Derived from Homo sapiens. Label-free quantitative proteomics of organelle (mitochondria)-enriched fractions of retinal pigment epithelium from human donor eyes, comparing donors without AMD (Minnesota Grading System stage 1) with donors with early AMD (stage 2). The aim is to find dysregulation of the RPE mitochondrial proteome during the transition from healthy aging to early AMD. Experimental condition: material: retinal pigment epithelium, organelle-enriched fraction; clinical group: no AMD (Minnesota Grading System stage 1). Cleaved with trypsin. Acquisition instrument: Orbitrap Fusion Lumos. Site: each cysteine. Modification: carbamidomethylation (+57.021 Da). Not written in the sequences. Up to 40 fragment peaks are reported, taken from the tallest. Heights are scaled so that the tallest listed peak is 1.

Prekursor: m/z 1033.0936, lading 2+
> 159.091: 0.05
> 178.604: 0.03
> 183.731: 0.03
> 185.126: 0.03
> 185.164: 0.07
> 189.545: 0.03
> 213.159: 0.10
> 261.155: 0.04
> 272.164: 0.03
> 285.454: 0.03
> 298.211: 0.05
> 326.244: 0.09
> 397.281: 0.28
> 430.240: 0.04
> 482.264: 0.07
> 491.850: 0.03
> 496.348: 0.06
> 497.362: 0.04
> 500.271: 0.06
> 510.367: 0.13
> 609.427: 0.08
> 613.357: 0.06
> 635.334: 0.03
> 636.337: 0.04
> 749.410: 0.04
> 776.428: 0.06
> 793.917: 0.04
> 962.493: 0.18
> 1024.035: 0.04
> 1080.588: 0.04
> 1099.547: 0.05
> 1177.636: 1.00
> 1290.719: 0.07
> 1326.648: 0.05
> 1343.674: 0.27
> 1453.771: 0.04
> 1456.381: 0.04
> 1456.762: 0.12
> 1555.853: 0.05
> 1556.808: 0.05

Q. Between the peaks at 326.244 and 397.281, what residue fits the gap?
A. Observed difference: 71.037. Matching residue: alanine (A). Residue mass: 71.037.

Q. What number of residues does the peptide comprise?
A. 19 amino acid residues.

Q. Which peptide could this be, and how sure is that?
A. {"VILALVLPFHPYVENVGGK": 0.99}

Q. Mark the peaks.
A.
mz,ion
185.13,LA internal
185.16,a2
213.16,b2
261.16,y3
298.21,ILA internal
326.24,b3
397.28,b4
510.37,b5
609.43,b6
962.49,y9
1099.55,y10
1326.65,y12-NH3
1343.67,y12
1456.76,y13
1555.85,y14
Apparently also in the isolation window: SAILDLYIPPPPAVPYSPR, charge 2, m/z 1033.57; its peaks: b5 500.27, b6 613.36, y10 1080.59, y11 1177.64, y12 1290.72